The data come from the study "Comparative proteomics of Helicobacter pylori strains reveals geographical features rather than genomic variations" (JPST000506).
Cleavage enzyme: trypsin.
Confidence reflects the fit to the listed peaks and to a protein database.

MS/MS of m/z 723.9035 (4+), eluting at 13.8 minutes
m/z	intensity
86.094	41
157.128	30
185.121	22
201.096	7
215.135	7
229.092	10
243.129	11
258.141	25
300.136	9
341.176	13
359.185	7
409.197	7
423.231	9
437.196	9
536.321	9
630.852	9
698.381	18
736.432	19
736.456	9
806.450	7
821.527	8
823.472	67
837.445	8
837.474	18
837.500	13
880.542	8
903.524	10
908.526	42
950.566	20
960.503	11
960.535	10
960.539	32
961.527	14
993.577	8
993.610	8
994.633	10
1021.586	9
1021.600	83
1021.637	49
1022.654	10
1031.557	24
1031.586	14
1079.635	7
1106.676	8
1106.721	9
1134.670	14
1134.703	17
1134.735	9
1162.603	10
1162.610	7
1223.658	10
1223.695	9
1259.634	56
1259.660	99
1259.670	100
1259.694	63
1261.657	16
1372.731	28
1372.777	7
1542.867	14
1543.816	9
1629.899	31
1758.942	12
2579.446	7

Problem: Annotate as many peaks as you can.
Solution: 423.23 is y(3) +FTR; 536.32 is y(4) +L; 736.43 is y(6) +SI; 823.47 is y(7) +S; 960.54 is y(8) +H; 1031.56 is y(9) +A; 1162.60 is y(10) +M; 1259.66 is y(11) +P; 1372.73 is y(12) +L; 1542.87 is y(14) +GL; 1629.90 is y(15) +S; 1758.94 is y(16) +E; 2579.45 is y(23); 903.52 is y(24) 3+ +E; 698.38 is b(6); 908.53 is b(8) +PI; 1021.60 is b(9) +L; 1134.70 is b(10) +I; 806.45 is y(7)-NH3; 341.18 is b(6)-NH3 2+; 157.13 is a(2); 993.61 is a(9); 258.14 is internal-SGL; 300.14 is internal-PMA; 437.20 is internal-PMAH; 86.09 is imm L/I

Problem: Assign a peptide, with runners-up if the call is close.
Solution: ALEEVRPILIESGLLPMAHSSILFTR
Conf.: near certain, 99%
Could also be: n/a

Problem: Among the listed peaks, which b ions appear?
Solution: b6, b8, b9 and b10.

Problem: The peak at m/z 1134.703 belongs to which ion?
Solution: m/z 1134.703 is b(10): the first 10 residues (ALEEVRPILI), charge 1+.

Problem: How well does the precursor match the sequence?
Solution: m/z (calc) = 723.9058; error = -3.2 ppm.

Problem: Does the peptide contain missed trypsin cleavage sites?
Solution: No missed sites.